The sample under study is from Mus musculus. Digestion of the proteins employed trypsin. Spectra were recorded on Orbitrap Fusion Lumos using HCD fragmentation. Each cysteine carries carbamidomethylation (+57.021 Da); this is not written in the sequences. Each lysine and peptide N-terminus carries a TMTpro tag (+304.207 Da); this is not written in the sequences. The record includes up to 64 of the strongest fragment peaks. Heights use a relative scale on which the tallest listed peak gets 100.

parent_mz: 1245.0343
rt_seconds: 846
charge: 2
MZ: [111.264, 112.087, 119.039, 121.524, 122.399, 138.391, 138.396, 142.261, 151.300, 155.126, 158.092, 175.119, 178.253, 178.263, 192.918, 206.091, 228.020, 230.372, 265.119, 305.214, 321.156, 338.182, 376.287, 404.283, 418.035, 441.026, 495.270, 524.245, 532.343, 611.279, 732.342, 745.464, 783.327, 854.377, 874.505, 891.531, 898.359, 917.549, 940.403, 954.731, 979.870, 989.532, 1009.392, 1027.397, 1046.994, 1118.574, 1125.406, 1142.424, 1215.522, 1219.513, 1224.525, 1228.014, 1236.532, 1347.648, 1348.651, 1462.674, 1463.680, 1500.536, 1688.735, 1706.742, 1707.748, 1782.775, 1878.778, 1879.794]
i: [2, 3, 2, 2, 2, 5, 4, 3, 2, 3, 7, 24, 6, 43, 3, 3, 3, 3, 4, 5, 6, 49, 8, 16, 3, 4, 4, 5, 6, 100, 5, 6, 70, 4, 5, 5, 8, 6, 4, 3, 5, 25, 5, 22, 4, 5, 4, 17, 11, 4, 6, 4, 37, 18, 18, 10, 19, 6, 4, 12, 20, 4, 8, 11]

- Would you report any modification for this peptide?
  Negative.

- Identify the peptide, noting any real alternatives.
  #1 VQGREDENDDEDGDSGEYR, confident

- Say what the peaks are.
  112.09 Imm-R-NH3 | 158.09 y1-NH3 | 175.12 y1 | 305.21 cleaved tag | 321.16 y2-NH3 | 338.18 y2 | 376.29 a1 | 404.28 b1 | 524.25 y4 | 532.34 b2 | 611.28 y5 | 745.46 b4 | 783.33 y7 | 874.51 b5 | 898.36 y8 | 989.53 b6 | 1009.39 y9-H2O | 1027.40 y9 | 1118.57 b7 | 1125.41 y10-NH3 | 1142.42 y10 | 1236.53 precursor-NH3²⁺ | 1347.65 b9 | 1348.65 b9 13C | 1462.67 b10 | 1500.54 y13 | 1688.74 b12-H2O | 1706.74 b12 | 1707.75 b12 13C | 1878.78 b14 | 1879.79 b14 13C

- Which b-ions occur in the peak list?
  b1, b2, b4, b5, b6, b7, b9, b10, b12 and b14.

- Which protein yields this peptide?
  Histidine-rich calcium-binding protein (Hrc, Q9WVE4), residues 258 to 276.

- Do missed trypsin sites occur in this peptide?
  1 found, after R4.